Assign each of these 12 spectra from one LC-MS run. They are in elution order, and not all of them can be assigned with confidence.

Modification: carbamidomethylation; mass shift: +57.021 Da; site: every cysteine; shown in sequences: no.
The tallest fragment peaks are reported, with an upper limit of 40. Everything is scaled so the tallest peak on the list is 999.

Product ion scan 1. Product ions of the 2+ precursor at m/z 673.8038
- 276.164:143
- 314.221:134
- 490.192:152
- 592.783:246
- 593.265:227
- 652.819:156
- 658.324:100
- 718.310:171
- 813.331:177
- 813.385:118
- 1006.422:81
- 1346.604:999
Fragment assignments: 1346.604 p, 718.310 b(7), 276.164 y(2), 813.385 y(7)
Proposed sequence: YPSDAPSHSETR
How sure: fairly confident, 90%
Runners-up: n/a
Mods: none
Theoretical neutral mass: 1345.5899 Da
Share of listed intensity explained: 53%
Organism: Caulobacter vibrioides
Precursor neutral mass: 1345.593 Da
Residues the ladder does not order: Y1-A5, P6-S7, H8-E10, T11-R12

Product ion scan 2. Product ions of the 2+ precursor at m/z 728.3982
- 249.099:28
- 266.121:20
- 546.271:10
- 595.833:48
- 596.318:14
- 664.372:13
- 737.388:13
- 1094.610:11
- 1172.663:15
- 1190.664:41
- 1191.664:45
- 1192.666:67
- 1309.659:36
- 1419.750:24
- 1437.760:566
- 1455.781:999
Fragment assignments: 1455.781 p, 595.833 y(11)^2, 1191.664 y(11)+i, 1190.664 y(11), 1309.659 b(12), 249.099 b(2)-NH3, 266.121 b(2), 1172.663 y(11)-H2O, 664.372 y(12)^2, 737.388 y(7), 546.271 b(5)-NH3
Proposed sequence: QHPTVRPHLEGGK
How sure: fairly confident, 90%
Runners-up: n/a
Mods: none
Theoretical neutral mass: 1454.7742 Da
Share of listed intensity explained: 65%
Organism: Caulobacter vibrioides
Precursor neutral mass: 1454.782 Da
Residues the ladder does not order: P3-R6, P7-G12

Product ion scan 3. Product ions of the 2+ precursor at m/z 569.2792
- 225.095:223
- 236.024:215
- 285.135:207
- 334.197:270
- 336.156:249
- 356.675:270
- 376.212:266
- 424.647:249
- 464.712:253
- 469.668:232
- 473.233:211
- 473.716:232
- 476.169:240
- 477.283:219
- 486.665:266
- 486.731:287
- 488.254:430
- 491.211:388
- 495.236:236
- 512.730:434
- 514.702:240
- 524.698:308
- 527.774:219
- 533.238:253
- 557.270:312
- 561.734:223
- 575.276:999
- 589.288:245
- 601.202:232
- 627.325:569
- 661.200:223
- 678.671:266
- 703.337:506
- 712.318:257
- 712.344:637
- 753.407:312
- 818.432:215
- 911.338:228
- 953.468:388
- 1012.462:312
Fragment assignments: 703.337 y(7), 488.254 b(5)-H2O, 533.238 y(5), 336.156 b(3)
Proposed sequence: TAYVAVDADGR
How sure: fairly confident, 90%
Runners-up: n/a
Mods: none
Theoretical neutral mass: 1136.5462 Da
Share of listed intensity explained: 12%
Organism: Caulobacter vibrioides
Precursor neutral mass: 1136.544 Da
Residues the ladder does not order: T1-Y3, A5-V6, D7-R11

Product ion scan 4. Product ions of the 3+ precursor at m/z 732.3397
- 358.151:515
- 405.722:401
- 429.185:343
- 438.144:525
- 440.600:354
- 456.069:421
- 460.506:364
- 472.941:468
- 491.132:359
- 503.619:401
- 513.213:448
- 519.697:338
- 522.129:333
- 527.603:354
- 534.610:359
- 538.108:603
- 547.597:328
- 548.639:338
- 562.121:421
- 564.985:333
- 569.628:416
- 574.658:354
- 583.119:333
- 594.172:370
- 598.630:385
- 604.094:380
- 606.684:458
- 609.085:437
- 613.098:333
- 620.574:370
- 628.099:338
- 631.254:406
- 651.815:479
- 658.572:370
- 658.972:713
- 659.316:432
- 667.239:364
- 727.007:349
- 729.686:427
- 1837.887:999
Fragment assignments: 1837.887 y(17), 358.151 b(3), 651.815 y(12)^2, 429.185 b(4)
Proposed sequence: YGHAEFTSDAEQYRPAPGAK
How sure: tentative, 60%
Runners-up: n/a
Precursor neutral mass: 2193.997 Da

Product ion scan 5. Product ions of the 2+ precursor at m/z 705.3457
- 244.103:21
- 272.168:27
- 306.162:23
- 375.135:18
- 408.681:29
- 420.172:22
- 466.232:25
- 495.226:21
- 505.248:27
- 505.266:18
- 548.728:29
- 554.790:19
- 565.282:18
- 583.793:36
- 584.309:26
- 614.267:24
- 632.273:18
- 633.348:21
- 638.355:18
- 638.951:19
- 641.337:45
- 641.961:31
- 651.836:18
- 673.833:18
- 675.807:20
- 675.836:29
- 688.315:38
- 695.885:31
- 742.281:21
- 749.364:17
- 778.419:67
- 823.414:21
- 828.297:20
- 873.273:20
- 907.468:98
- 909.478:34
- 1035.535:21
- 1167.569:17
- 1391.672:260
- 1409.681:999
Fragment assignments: 1409.681 p, 907.468 y(7), 778.419 y(6), 614.267 b(5)-H2O, 632.273 b(5), 375.135 b(3)
Proposed sequence: ENMKEQTNIFR
How sure: fairly confident, 90%
Runners-up: n/a
Mods: none
Theoretical neutral mass: 1408.6769 Da
Share of listed intensity explained: 54%
Organism: Caulobacter vibrioides
Precursor neutral mass: 1408.677 Da
Residues the ladder does not order: E1-M3, Q6-R11

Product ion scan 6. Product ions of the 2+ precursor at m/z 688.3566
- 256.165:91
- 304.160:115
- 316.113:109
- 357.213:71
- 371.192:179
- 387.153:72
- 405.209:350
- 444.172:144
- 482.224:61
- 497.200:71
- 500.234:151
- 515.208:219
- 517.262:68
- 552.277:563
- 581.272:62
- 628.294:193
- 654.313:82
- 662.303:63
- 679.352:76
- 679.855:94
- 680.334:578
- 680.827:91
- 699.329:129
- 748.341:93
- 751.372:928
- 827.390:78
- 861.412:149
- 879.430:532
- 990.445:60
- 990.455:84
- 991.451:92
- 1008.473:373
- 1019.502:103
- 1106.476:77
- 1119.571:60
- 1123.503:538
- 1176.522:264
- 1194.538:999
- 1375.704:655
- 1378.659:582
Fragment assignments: 1375.704 p, 304.160 y(2), 1019.502 y(9), 679.855 p-NH3^2, 748.341 y(6), 679.352 p-H2O^2, 357.213 b(3)
Proposed sequence: EKVASITIDDER
How sure: fairly confident, 90%
Runners-up: n/a
Mods: none
Theoretical neutral mass: 1374.6991 Da
Share of listed intensity explained: 13%
Organism: Caulobacter vibrioides
Precursor neutral mass: 1374.699 Da
Residues the ladder does not order: E1-V3, A4-I6, T7-D10, E11-R12

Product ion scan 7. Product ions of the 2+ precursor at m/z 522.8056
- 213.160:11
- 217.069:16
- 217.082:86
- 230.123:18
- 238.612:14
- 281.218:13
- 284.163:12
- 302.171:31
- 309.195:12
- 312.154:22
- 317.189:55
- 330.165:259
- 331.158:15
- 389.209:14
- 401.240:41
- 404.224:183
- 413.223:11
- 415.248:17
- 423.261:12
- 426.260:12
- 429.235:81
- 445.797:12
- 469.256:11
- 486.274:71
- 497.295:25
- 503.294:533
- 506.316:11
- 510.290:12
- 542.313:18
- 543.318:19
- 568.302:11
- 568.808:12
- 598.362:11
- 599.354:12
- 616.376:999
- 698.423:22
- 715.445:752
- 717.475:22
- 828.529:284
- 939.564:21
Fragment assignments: 616.376 y(6), 715.445 y(7), 503.294 y(5), 828.529 y(8), 330.165 b(3), 404.224 y(4), 217.082 b(2), 429.235 b(4), 317.189 y(3), 401.240 a(4), 302.171 a(3), 312.154 b(3)-H2O, 698.423 y(7)-NH3, 939.564 y(9)-H2O, 542.313 b(5), 599.354 y(6)-NH3, 598.362 y(6)-H2O, 213.160 internal-IV
Proposed sequence: SEIVIVSAAR
How sure: confident, 99%
Runners-up: n/a
Mods: none
Theoretical neutral mass: 1043.5975 Da
Share of listed intensity explained: 90%
Organism: Caulobacter vibrioides
Precursor neutral mass: 1043.597 Da
Residues the ladder does not order: S1-E2, A8-R10

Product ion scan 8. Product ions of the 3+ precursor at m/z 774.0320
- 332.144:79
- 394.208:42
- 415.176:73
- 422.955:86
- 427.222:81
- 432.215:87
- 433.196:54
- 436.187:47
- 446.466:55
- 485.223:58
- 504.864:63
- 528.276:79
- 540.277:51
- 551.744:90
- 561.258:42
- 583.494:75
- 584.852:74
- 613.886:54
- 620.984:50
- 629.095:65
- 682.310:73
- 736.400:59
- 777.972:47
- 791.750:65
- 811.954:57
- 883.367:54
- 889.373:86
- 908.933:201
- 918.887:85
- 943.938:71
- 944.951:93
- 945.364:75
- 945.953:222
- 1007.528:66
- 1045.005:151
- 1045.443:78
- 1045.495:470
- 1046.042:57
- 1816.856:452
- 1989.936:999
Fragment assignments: 1989.936 y(19), 1045.005 y(20)^2, 944.951 b(18)^2, 432.215 y(4), 682.310 y(12)^2, 485.223 b(5)-H2O, 883.367 y(8)
Proposed sequence: ACVTAGAQVVELHTGAYCDAAR
How sure: tentative, 60%
Runners-up: n/a
Precursor neutral mass: 2319.074 Da

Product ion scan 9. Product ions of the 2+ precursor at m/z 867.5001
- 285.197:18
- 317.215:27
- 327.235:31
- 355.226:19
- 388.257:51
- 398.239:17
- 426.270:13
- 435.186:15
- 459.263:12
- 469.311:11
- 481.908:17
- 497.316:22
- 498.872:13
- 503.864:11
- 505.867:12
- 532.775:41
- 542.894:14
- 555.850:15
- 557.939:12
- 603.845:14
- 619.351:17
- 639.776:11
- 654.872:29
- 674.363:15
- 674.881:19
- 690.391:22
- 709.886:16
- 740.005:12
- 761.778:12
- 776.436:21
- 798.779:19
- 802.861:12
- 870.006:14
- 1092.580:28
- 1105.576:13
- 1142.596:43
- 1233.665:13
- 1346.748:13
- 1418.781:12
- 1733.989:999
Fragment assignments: 1733.989 p, 388.257 y(4), 654.872 y(13)^2, 317.215 y(3), 497.316 b(6), 690.391 y(14)^2, 619.351 y(12)^2, 426.270 b(5), 1346.748 b(14)
Proposed sequence: ALVAAAPERGPELAAVAK
How sure: fairly confident, 90%
Runners-up: n/a
Mods: none
Theoretical neutral mass: 1732.9836 Da
Share of listed intensity explained: 69%
Organism: Caulobacter vibrioides
Precursor neutral mass: 1732.986 Da
Residues the ladder does not order: A1-A4, P7-A14, V16-K18

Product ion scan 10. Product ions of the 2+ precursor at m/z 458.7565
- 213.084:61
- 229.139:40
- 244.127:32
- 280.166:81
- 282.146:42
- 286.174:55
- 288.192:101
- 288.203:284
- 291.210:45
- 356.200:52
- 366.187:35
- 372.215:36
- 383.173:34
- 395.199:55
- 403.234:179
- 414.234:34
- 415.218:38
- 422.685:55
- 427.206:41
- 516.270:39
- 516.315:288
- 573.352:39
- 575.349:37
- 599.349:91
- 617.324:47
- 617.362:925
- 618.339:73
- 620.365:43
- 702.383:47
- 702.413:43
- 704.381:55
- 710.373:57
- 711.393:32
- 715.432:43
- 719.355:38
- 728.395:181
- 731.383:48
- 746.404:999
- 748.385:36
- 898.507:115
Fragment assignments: 746.404 y(6), 617.362 y(5), 516.315 y(4), 288.203 y(2), 728.395 y(6)-H2O, 403.234 y(3), 599.349 y(5)-H2O, 282.146 b(3)-H2O
Proposed sequence: GLETLDLR
How sure: confident, 99%
Runners-up: n/a
Mods: none
Theoretical neutral mass: 915.5025 Da
Share of listed intensity explained: 65%
Organism: Caulobacter vibrioides
Precursor neutral mass: 915.498 Da
Residues the ladder does not order: G1-L2, L7-R8

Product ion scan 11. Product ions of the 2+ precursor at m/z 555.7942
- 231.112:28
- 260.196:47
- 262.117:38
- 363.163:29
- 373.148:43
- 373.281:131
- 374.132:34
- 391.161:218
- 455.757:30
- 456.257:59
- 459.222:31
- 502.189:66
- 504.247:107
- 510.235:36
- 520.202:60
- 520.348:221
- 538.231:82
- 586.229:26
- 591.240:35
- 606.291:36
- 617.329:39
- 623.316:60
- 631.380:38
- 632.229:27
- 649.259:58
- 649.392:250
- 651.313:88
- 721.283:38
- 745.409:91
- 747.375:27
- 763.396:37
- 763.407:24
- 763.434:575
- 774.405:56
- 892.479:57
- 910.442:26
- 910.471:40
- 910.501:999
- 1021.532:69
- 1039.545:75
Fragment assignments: 910.501 y(7), 763.434 y(6), 649.392 y(5), 520.348 y(4), 391.161 internal-EFN, 373.281 y(3), 504.247 internal-NEFL, 538.231 internal-FNEF, 1039.545 y(8), 1021.532 y(8)-H2O, 520.202 internal-EFNE, 260.196 y(2), 373.148 internal-EFN-H2O, 631.380 y(5)-H2O, 721.283 b(6)-NH3, 262.117 internal-FN, 591.240 b(5), 455.757 y(7)^2
Proposed sequence: AEFNEFLLK
How sure: confident, 99%
Runners-up: n/a
Mods: none
Theoretical neutral mass: 1109.5757 Da
Share of listed intensity explained: 76%
Organism: Caulobacter vibrioides
Precursor neutral mass: 1109.574 Da
Residues the ladder does not order: L8-K9

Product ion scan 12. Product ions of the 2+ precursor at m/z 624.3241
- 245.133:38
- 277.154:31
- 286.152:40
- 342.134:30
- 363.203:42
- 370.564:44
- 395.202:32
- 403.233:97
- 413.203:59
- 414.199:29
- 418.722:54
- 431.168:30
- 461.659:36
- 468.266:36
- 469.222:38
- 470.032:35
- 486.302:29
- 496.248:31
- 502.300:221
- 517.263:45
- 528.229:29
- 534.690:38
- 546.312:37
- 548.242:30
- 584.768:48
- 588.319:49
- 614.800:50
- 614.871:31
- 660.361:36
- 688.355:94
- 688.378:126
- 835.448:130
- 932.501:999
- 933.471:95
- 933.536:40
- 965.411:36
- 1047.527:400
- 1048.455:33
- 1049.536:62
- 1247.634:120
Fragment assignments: 932.501 y(7), 1047.527 y(8), 502.300 y(4), 835.448 y(6), 688.378 y(5), 403.233 y(3), 413.203 b(4), 286.152 y(2)-H2O
Proposed sequence: SLDPFWVVER
How sure: confident, 99%
Runners-up: n/a
Mods: none
Theoretical neutral mass: 1246.6346 Da
Share of listed intensity explained: 60%
Organism: Caulobacter vibrioides
Precursor neutral mass: 1246.634 Da
Residues the ladder does not order: S1-L2, V8-R10

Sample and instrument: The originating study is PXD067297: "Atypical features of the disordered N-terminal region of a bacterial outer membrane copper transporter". Species of origin: Caulobacter vibrioides NA1000. Conditions of this sample: strain: NA1000; medium: PYE. Enzymatic digestion was performed using trypsin. The measurements were made on timsTOF Pro.